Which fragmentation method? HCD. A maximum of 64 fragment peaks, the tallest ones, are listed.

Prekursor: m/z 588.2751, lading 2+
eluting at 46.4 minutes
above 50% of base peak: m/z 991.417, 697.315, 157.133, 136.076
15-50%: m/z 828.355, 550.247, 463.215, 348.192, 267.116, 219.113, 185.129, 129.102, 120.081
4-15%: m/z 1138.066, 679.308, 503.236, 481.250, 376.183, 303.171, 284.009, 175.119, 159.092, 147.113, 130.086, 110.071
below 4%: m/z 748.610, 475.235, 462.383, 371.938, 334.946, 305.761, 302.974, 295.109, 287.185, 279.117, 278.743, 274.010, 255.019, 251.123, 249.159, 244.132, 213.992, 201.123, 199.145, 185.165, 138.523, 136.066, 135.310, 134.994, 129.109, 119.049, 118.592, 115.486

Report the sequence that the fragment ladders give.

The precursor m/z of 588.2751 at charge 2+ translates to a neutral mass of 1174.536 Da.

y ladder, read from the C-terminal end, beginning with water plus a proton (19.018):
y1 147.113: +128.095 = K
y3 376.183: +229.070 = a gap (could be D + N, in either order)
y4 463.215: +87.032 = S
y5 550.247: +87.032 = S
y6 697.315: +147.068 = F
y7 828.355: +131.040 = M
y8 991.417: +163.062 = Y
Remainder from the last y ion to MH+: 184.13 = a gap (could be A + L/I, in either order)

b series, N-terminal end first, starting from the mass of a proton (1.007):
b2 185.129: +184.122 = a gap (could be A + L/I, in either order)
b3 348.192: +163.063 = Y

Together the steps give (184.122 Da)YMFSS(229.070 Da)K, with each open stretch written as its mass.

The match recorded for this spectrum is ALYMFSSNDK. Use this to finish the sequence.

184.122 Da is AL, whose residues add up to 184.121.
229.070 Da is ND, whose residues add up to 229.070.
Its calculated mass is 1174.533 Da, and the precursor gives 1174.536.

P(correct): 0.99
Labelled peaks: y1 (147.113), y3 (376.183), y4 (463.215), y5 (550.247), y6 (697.315), y7 (828.355), y8 (991.417), b2 (185.129), b3 (348.192), y1-H2O (129.102), y1-NH3 (130.086), y2-H2O (244.132), y5-NH3^2 (267.116), y6-H2O (679.308), a2 (157.133), int MF-CO (251.123), int MF (279.117), int YM (295.109), imm. F (120.081), imm. Y (136.076)